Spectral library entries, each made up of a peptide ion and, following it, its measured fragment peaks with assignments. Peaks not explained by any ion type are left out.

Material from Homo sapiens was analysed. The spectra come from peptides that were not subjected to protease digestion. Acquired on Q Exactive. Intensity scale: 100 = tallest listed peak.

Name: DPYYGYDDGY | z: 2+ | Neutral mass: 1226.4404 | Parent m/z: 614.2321
M/Z	Int.	annotation
136.076	100	imm(Y)
182.081	57	y1
185.092	7	a2
213.087	11	b2
221.092	6	y2-H2O
231.062	4	int. DD
233.129	11	int. PY-CO
239.103	23	y2
251.102	1	int. YD-CO
261.123	16	int. PY
279.098	3	int. YD
288.082	2	int. DDG
299.139	5	int. YY-CO
327.135	2	int. YY
336.119	7	y3-H2O
354.130	2	y3
358.140	9	b3-H2O
376.150	31	b3
384.155	5	int. YYG
394.125	2	int. YDD
424.186	6	int. PYY
451.146	7	y4-H2O
481.210	5	int. PYYG
499.184	11	int. YGYD
511.221	5	a4
539.214	11	b4
578.222	3	b5-H2O
596.236	21	b5
644.271	3	int. PYYGY
671.233	6	y6-H2O
731.306	5	a6
759.298	19	b6
834.302	2	y7-H2O
874.324	10	b7
1028.372	2	b9-H2O
1046.374	9	b9
Estimated confidence: 99%